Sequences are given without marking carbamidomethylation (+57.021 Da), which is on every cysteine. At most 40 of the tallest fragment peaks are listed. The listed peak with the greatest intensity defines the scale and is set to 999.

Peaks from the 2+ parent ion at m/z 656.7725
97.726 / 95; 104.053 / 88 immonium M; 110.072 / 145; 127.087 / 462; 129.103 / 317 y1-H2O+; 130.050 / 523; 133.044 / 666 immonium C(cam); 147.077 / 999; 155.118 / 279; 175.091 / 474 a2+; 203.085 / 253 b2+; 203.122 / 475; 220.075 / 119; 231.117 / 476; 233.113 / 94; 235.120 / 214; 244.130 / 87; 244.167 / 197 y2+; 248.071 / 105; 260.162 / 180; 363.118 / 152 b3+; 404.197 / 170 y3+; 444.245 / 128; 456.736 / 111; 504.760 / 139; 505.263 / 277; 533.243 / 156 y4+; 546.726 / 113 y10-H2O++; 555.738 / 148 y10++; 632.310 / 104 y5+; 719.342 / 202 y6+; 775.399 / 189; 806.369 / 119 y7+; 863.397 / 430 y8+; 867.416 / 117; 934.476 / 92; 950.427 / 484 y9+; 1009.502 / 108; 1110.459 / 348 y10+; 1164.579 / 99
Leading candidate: AMCSGSSVECPK
Estimated probability: 99%
Chemical formula: C50H85N15O20S3
Intensity explained: 45%
Order not fixed by the main ion series: A1-M2, P11-K12

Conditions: Sample: Nematostella vectensis. Recorded for this sample: material: whole polyps (3 females pooled); strain: North Carolina population; treatment: control (20 °C, normal conditions). Protein digestion was performed with trypsin. Acquisition details: instrument Q Exactive, fragmentation HCD.